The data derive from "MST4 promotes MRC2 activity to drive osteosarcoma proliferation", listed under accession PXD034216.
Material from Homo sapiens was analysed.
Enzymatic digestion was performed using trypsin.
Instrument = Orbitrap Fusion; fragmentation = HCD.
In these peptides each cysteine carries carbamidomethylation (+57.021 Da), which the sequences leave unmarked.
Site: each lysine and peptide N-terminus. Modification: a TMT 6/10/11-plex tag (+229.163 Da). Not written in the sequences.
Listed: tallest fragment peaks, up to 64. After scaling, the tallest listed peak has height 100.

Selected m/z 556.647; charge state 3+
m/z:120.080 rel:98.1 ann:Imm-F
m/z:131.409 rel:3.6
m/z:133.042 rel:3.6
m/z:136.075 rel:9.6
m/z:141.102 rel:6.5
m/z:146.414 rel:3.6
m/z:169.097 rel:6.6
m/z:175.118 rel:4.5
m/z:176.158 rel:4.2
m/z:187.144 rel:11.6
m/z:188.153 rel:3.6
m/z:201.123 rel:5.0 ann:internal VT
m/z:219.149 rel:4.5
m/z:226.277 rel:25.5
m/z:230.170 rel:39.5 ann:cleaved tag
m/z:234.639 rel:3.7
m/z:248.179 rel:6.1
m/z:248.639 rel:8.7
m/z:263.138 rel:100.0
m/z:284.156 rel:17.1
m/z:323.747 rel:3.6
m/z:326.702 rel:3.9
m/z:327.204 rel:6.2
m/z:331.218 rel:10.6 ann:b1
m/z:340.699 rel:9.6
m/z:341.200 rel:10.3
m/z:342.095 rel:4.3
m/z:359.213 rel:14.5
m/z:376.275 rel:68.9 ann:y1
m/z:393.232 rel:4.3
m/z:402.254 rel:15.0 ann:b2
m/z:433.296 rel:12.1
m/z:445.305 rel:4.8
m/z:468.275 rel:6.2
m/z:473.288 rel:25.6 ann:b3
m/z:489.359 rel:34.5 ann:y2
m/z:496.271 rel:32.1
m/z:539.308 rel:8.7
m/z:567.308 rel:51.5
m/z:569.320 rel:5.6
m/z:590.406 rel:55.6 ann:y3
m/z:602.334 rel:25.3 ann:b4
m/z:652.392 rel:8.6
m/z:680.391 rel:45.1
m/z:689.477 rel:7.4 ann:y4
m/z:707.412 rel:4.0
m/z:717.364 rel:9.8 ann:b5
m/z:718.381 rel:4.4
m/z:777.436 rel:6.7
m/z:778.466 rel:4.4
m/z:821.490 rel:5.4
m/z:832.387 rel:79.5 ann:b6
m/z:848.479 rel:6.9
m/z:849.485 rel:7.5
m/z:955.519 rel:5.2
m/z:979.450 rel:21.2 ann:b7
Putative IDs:
1. TAAEN[Deamidated]DFVTLK - 99%
Modified residues: deamidation on N5; Cleavages seen: 10 of 10; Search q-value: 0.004; From protein: Keratin, type II cytoskeletal 2 epidermal (KRT2, P35908); Protein positions: 276-286; Species: Homo sapiens; Precursor neutral mass: 1666.919 Da; Residues the ladder does not order: none